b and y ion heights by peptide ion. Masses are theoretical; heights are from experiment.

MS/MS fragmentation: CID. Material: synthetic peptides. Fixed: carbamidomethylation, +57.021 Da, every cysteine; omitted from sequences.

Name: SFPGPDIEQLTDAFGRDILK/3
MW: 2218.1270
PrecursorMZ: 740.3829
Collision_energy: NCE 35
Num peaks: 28
235.11 25 b_2
260.20 1 y_2
322.71 1 y_5²⁺
332.16 4 b_3
351.22 1 y_6²⁺
373.28 4 y_3
389.18 6 b_4
460.27 11 y_8²⁺
488.31 1 y_4
517.79 1 y_9²⁺
568.31 2 y_10²⁺
644.41 2 y_5
701.43 1 y_6
753.40 6 y_13²⁺
809.94 23 y_14²⁺
843.39 3 b_8
848.50 1 y_7
866.42 1 b_16²⁺
867.46 2 y_15²⁺
915.98 86 y_16²⁺
919.54 8 y_8
923.93 1 b_17²⁺
944.49 100 y_17²⁺
971.45 1 b_9
1034.56 1 y_9
1066.55 8 y_19²⁺
1300.61 1 b_12
1618.88 1 y_14

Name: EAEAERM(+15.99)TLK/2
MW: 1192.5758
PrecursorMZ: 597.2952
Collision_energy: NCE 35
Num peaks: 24
201.09 15 b_2
260.20 15 y_2
330.13 10 b_3
332.69 3 y_5²⁺
361.24 10 y_3
397.22 6 y_6²⁺
401.17 18 b_4
417.18 5 b_7²⁺
432.73 38 y_7²⁺
467.70 15 b_8²⁺
497.26 27 y_8²⁺
508.28 11 y_4
524.24 27 b_9²⁺
530.21 28 b_5
532.77 85 y_9²⁺
664.38 45 y_5
686.31 11 b_6
793.42 25 y_6
833.35 9 b_7
864.46 25 y_7
934.39 32 b_8
993.50 8 y_8
1047.48 100 b_9
1064.54 27 y_9

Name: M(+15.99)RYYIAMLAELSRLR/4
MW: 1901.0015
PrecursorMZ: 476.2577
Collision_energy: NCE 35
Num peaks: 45
148.77 1 y_3³⁺
175.12 6 y_1
177.78 1 y_4³⁺
215.48 1 y_5³⁺
222.66 1 y_3²⁺
234.11 1 b_3²⁺
258.49 1 y_6³⁺
266.17 2 y_4²⁺
282.17 1 y_7³⁺
288.20 4 y_2
304.14 5 b_2
315.64 13 b_4²⁺
319.87 6 y_8³⁺
322.71 4 y_5²⁺
363.55 30 y_9³⁺
372.18 20 b_5²⁺
387.23 50 y_10³⁺
387.24 50 y_6²⁺
407.70 39 b_6²⁺
422.75 62 y_7²⁺
424.92 20 y_11³⁺
444.30 3 y_3
467.21 15 b_3
479.27 6 y_12³⁺
479.30 6 y_8²⁺
529.76 22 b_8²⁺
531.34 2 y_4
533.63 3 y_13³⁺
538.94 4 b_13³⁺
544.82 92 y_9²⁺
565.28 17 b_9²⁺
580.33 100 y_10²⁺
585.66 4 y_14³⁺
630.27 29 b_4
636.88 12 y_11²⁺
644.42 1 y_5
686.34 2 b_11²⁺
729.86 1 b_12²⁺
743.35 18 b_5
773.46 1 y_6
814.39 14 b_6
844.50 1 y_7
945.43 4 b_7
1058.52 1 b_8
1088.62 1 y_9

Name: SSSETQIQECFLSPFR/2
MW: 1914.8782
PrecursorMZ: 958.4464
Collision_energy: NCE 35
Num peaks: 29
322.19 1 y_2
391.15 2 b_4
419.24 63 y_3
492.19 2 b_5
506.27 100 y_4
528.25 1 y_8²⁺
592.28 1 y_9²⁺
619.36 20 y_5
620.25 12 b_6
733.34 21 b_7
763.38 4 y_12²⁺
766.42 18 y_6
861.39 11 b_8
871.41 6 y_14²⁺
926.46 30 y_7
990.44 9 b_9
1055.50 31 y_8
1150.47 7 b_10
1183.56 63 y_9
1296.64 24 y_10
1297.54 28 b_11
1410.62 47 b_12
1424.70 9 y_11
1497.65 33 b_13
1525.75 6 y_12
1594.71 1 b_14
1654.79 1 y_13
1741.77 3 b_15
1741.82 3 y_14

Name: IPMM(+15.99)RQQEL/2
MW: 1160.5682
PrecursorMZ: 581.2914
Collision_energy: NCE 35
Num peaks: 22
211.14 2 b_2
261.14 1 y_2
323.16 1 b_5²⁺
337.19 1 y_5²⁺
342.18 1 b_3
387.19 1 b_6²⁺
389.20 1 y_3
410.70 2 y_6²⁺
451.22 5 b_7²⁺
476.22 4 y_7²⁺
489.22 1 b_4
515.74 31 b_8²⁺
517.26 1 y_4
524.75 100 y_8²⁺
645.32 1 b_5
673.36 4 y_5
773.38 3 b_6
820.40 5 y_6
901.44 4 b_7
951.44 9 y_7
1030.48 1 b_8
1048.49 4 y_8

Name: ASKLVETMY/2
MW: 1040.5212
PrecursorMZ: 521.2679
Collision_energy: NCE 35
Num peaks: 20
159.08 1 b_2
182.08 26 y_1
250.17 1 b_5²⁺
287.17 3 b_3
313.12 20 y_2
365.21 1 b_7²⁺
400.26 10 b_4
414.17 19 y_3
430.73 28 b_8²⁺
442.23 1 y_7²⁺
485.75 1 y_8²⁺
499.32 100 b_5
543.21 65 y_4
628.37 27 b_6
642.28 8 y_5
729.41 16 b_7
755.36 7 y_6
860.45 61 b_8
883.46 4 y_7
970.49 1 y_8

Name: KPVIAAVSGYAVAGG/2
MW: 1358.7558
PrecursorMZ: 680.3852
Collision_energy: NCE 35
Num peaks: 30
204.10 8 y_3
226.15 2 b_2
303.17 7 y_4
325.22 7 b_3
340.23 1 b_7²⁺
374.20 7 y_5
412.26 1 b_9²⁺
438.31 19 b_4
493.79 6 b_10²⁺
509.34 20 b_5
529.31 39 b_11²⁺
537.27 5 y_6
578.84 44 b_12²⁺
580.38 30 b_6
594.29 22 y_7
614.36 100 b_13²⁺
642.87 51 b_14²⁺
679.45 1 b_7
766.48 11 b_8
780.39 9 y_9
823.50 4 b_9
851.43 6 y_10
922.46 6 y_11
986.57 27 b_10
1035.55 3 y_12
1057.60 51 b_11
1134.62 1 y_13
1156.67 79 b_12
1227.71 2 b_13
1231.67 1 y_14

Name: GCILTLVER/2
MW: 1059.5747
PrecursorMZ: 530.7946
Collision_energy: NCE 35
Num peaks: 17
175.12 4 y_1
218.06 29 b_2
304.16 19 y_2
309.18 1 y_5²⁺
331.14 37 b_3
403.23 31 y_3
422.27 2 y_7²⁺
444.23 30 b_4
502.28 3 y_8²⁺
516.31 28 y_4
545.28 12 b_5
617.36 74 y_5
658.36 18 b_6
730.45 100 y_6
757.43 15 b_7
843.53 52 y_7
886.47 8 b_8

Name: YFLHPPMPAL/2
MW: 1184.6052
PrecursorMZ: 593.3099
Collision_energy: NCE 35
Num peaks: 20
203.14 2 y_2
300.19 35 y_3
311.14 14 b_2
378.20 1 b_6²⁺
424.22 2 b_3
431.23 2 y_4
438.24 4 y_8²⁺
492.24 16 b_8²⁺
527.76 100 b_9²⁺
528.29 19 y_5
561.28 30 b_4
625.34 21 y_6
658.33 2 b_5
755.39 1 b_6
762.40 8 y_7
875.48 26 y_8
886.43 74 b_7
983.48 2 b_8
1022.55 2 y_9
1054.52 13 b_9